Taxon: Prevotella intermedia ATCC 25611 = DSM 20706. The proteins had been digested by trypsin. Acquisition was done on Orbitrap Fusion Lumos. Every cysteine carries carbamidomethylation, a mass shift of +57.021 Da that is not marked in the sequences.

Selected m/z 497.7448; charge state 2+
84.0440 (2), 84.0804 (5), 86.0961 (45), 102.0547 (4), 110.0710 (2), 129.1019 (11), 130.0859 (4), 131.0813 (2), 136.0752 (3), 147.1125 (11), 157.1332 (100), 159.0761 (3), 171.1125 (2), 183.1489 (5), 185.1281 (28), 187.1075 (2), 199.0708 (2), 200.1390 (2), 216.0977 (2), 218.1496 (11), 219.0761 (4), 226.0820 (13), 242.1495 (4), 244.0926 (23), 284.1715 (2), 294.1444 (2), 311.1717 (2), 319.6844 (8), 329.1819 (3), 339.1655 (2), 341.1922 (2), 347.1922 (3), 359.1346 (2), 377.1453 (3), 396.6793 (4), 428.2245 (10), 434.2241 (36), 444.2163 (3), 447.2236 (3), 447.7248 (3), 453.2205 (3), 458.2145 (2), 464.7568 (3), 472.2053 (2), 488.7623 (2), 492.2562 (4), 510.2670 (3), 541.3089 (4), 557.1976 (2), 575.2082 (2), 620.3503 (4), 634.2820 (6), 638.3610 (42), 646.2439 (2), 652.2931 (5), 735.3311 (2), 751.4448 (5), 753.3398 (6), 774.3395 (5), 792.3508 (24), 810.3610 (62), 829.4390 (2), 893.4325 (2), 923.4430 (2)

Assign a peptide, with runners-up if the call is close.
  ALGTW(+31.99)SEAK [good]

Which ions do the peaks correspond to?
147.1125 (y1); 218.1496 (y2); 347.1922 (y3); 434.2241 (y4); 652.2931 (y5); 753.3398 (y6); 810.3610 (y7); 923.4430 (y8); 185.1281 (b2); 242.1495 (b3); 129.1019 (y1-H2O); 130.0859 (y1-NH3); 200.1390 (y2-H2O); 329.1819 (y3-H2O); 634.2820 (y5-H2O); 735.3311 (y6-H2O); 792.3508 (y7-H2O); 396.6793 (y7-H2O++); 453.2205 (y8-H2O++); 157.1332 (a2); 131.0813 (internal GT-CO); 159.0761 (internal GT); 171.1125 (internal LG); 359.1346 (internal GTW(+31.99)-H2O); 377.1453 (internal GTW(+31.99)); 84.0440 (imm. E-H2O); 84.0804 (imm. K-NH3); 86.0961 (imm. L/I); 102.0547 (imm. E)

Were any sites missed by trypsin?
None present.

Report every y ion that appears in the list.
y1, y2, y3, y4, y5, y6, y7 and y8.

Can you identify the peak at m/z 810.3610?
m/z 810.3610 is identified as y7, representing the last 7 residues (GTWSEAK), charge 1+.

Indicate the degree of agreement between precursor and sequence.
The computed m/z is 497.7456; the error is therefore -1.7 ppm.